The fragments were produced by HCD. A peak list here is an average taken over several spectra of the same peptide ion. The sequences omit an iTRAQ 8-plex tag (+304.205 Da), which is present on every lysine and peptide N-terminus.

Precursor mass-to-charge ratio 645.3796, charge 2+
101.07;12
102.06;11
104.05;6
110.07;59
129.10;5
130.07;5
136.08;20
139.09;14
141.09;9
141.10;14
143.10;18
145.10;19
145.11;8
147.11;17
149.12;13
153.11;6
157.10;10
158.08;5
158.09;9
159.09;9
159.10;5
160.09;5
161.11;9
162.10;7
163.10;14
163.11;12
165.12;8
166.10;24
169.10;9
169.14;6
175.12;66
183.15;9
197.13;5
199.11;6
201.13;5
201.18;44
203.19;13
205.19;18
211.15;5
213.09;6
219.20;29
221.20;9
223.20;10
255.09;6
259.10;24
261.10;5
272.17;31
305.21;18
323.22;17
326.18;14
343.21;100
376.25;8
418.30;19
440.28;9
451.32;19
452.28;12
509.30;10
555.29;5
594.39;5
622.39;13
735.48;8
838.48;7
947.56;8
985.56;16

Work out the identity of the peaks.
175.12 (y1), 343.21 (y3), 555.29 (y5), 838.48 (y8), 452.28 (b1), 509.30 (b2), 622.39 (b3), 735.48 (b4), 947.56 (b6), 158.09 (y1-NH3), 326.18 (y3-NH3), 594.39 (a3), 305.21 (intact tag)

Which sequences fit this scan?
FGLLPDPAR
Confidence: very strong
Close rivals: none in contention

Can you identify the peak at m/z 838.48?
The peak at m/z 838.48 comes from y8, that is, the last 8 residues (GLLPDPAR), charge 1+.

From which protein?
Transcription-repair-coupling factor (mfd, P30958), residues 1050 to 1058.

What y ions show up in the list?
y1, y3, y5 and y8.